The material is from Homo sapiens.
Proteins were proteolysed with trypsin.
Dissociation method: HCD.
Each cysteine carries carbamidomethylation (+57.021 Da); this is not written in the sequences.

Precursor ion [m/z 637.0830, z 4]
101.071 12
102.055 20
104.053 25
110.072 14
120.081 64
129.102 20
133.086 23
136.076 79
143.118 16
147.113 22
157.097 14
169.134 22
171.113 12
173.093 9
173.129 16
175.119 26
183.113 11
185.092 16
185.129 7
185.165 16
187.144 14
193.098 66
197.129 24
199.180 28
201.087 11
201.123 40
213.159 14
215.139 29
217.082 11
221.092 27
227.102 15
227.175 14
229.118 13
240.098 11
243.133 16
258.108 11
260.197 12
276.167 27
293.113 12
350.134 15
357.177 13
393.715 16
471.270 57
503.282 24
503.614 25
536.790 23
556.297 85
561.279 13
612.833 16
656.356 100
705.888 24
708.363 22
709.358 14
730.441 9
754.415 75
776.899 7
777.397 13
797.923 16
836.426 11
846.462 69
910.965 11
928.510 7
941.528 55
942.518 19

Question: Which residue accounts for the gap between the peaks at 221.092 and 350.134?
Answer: Measured gap 129.042 versus residue mass 129.043: a match to glutamate (E).

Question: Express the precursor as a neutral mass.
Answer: 2544.303 Da, which is the difference m/z − 1.00728 multiplied by 4.

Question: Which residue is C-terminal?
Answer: Arginine, i.e. R.

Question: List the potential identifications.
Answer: GYEYVLEPSPVSLPLDRPQETR - 99%

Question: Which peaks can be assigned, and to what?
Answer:
656.356 y11²⁺
556.297 y9²⁺
136.076 Imm-Y
754.415 y13²⁺
846.462 y15²⁺
193.098 a2
201.123 internal-SL
215.139 internal-LE-CO
221.092 b2
276.167 y2
175.119 y1
503.614 y13³⁺ 13C
705.888 y12²⁺
503.282 y13³⁺
197.129 internal-PV
169.134 internal-PV-CO
102.055 Imm-E
612.833 y10²⁺
393.715 y6²⁺
185.092 internal-PS
797.923 y14²⁺
185.165 internal-VL-CO
243.133 internal-LE
173.129 internal-SL-CO
227.102 internal-EP
350.134 b3
213.159 internal-VL
157.097 internal-PS-CO
229.118 internal-LD
101.071 Imm-Q
293.113 internal-YE
240.098 internal-QE-H2O
183.113 internal-SL-H2O
258.108 internal-QE

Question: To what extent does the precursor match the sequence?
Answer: Theory gives m/z 637.0788; the error is then +6.6 ppm.